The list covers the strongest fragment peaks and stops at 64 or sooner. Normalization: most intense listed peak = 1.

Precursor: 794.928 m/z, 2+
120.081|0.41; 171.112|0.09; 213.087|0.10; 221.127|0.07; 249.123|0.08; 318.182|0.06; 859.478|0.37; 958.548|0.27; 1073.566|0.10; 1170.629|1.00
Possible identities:
1. IGFTPDVGGTWLLGR - 85%
2. IGFTPDVGGSWLLAR - 5%
More than one peptide fits the precursor and some of the fragments.
PTMs: none
Calculated mass: 1587.8409 Da
Explained intensity: 100%
Peak labels (best match):
120.081|0.41 "imm. F"; 171.112|0.09 "b2"; 213.087|0.10 "internal PD"; 221.127|0.07 "internal FT-28"; 249.123|0.08 "internal FT"; 318.182|0.06 "b3"; 859.478|0.37 "y8"; 958.548|0.27 "y9"; 1073.566|0.10 "y10"; 1170.629|1.00 "y11"

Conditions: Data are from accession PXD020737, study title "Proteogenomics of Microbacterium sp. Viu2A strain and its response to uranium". The sample comes from Microbacterium sp. Sample conditions: strain: Viu2A. Peptides were produced with trypsin as the protease. Acquisition was done on Q Exactive HF.